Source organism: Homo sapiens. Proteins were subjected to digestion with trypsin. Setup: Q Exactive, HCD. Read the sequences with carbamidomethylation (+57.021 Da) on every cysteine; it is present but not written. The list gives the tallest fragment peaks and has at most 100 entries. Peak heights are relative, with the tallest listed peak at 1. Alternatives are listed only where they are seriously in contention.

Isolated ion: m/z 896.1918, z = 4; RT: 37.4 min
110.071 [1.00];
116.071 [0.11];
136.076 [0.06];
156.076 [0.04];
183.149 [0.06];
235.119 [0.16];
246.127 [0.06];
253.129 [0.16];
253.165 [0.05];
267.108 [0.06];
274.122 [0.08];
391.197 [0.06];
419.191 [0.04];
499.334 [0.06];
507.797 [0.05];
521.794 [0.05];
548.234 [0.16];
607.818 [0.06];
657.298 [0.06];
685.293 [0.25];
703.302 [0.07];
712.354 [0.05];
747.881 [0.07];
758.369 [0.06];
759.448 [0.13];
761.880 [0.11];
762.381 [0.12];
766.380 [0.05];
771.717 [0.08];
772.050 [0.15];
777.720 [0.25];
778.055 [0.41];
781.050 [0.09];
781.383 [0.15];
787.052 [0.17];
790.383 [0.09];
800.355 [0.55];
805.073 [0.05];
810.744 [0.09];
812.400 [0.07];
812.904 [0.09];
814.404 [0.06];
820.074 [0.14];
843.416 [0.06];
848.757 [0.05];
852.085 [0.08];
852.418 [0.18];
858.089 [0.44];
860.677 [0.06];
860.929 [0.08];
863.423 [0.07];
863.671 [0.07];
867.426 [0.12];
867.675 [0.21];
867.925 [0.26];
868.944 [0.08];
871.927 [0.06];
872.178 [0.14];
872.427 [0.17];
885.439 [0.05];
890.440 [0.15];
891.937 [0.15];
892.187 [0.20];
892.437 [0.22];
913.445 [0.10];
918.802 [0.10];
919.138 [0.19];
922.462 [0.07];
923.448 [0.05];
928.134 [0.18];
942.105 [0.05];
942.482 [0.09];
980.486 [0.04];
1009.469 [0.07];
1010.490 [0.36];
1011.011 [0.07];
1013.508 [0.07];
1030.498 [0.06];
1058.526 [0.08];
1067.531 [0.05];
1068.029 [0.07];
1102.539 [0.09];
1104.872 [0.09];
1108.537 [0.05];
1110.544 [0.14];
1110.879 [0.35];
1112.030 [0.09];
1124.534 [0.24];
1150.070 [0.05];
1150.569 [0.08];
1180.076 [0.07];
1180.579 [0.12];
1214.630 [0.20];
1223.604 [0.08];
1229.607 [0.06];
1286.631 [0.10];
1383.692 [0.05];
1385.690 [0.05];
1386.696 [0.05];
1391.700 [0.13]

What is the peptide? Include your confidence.
IRTKPYPWGDGNHTLFHNSHVNPLPTGYEHP
Conf.: confident

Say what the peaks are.
y(1) 116.071 | y(2) 253.129 | y(6) 703.302 | y(7) 800.355 | y(8) 913.445 | y(9) 1010.490 | y(10) 1124.534 | y(11) 1223.604 | y(18)^2+ 1030.498 | y(30)^4+ 867.925 | b(4) 499.334 | b(6) 759.448 | b(8)^2+ 521.794 | b(10) 1214.630 | b(10)^2+ 607.818 | b(12) 1385.690 | b(13)^2+ 761.880 | b(14)^2+ 812.400 | b(15)^2+ 868.944 | b(16)^2+ 942.482 | b(17)^2+ 1011.011 | b(18)^2+ 1068.029 | b(18)^3+ 712.354 | b(20)^2+ 1180.076 | b(20)^3+ 787.052 | b(21)^2+ 1229.607 | b(21)^3+ 820.074 | b(22)^2+ 1286.631 | b(22)^3+ 858.089 | b(23)^3+ 890.440 | b(24)^2+ 1391.700 | b(24)^3+ 928.134 | b(28)^3+ 1067.531 | b(29)^3+ 1110.544 | y(2)-H2O 235.119 | y(6)-H2O 685.293 | b(2)-NH3 253.165 | b(19)-H2O^2+ 1102.539 | precursor-NH3^4+ 891.937 | internal-EH 267.108 | internal-PTGY 419.191 | internal-PTGYE 548.234 | imm H 110.071 | imm Y 136.076 | b(13)^2+ isotope 762.381 | b(14)^2+ isotope 812.904 | precursor-NH3^4+ isotope 892.187 | precursor-NH3^4+ 2nd isotope 892.437 | b(29)^3+ isotope 1110.879 | b(20)^2+ isotope 1180.579 | b(12) isotope 1386.696